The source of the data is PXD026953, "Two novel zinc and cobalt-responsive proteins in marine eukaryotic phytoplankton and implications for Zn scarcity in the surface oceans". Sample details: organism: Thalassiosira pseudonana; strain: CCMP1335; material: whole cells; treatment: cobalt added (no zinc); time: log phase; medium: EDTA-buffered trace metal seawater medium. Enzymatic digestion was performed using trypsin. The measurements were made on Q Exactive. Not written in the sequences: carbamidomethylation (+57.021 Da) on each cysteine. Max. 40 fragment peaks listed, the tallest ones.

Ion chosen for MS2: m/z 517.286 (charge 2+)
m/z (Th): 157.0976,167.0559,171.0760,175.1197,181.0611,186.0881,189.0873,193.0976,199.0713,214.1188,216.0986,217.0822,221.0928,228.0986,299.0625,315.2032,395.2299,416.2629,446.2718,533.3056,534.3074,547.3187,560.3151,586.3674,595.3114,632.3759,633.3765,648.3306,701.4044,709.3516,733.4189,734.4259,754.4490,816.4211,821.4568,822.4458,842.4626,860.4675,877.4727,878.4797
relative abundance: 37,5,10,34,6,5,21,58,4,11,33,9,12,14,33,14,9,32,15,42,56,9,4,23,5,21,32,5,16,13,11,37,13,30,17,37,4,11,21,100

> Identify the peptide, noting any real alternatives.
GVGSTVSSAIR (prob. 0.99)

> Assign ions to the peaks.
157.0976 [b2], 175.1197 [y1], 214.1188 [b3], 446.2718 [y4], 533.3056 [y5], 632.3759 [y6], 733.4189 [y7], 877.4727 [y9]

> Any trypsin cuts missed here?
Missed cleavages: none.